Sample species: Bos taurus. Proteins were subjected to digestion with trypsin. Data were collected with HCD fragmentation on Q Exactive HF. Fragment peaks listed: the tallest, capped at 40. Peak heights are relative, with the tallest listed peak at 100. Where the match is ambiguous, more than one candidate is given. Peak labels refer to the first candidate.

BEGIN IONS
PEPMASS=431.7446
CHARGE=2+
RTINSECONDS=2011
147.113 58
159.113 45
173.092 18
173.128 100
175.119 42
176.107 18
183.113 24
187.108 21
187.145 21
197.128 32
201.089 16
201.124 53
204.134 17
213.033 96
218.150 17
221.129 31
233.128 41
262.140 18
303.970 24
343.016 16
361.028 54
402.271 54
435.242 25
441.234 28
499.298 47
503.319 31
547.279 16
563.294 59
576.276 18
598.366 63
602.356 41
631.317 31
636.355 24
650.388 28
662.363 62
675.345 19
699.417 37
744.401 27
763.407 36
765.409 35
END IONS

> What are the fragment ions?
175.12 = y1 +R; 435.24 = y3 +LM(ox); 563.29 = y4 +Q; 662.36 = y5 +V; 763.41 = y6 +T; 201.12 = b2 +VT; 499.30 = y4-CH4SO; 598.37 = y5-CH4SO; 699.42 = y6-CH4SO; 183.11 = b2-H2O; 173.13 = a2

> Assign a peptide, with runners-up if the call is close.
VTVQLM(ox)R
Chance of being right: 99%

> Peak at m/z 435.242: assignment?
That's y3 at m/z 435.242, in other words the last 3 residues (LMR), charge 1+.

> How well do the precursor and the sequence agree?
Referenced to the computed m/z of 431.7444, the error is +0.5 ppm.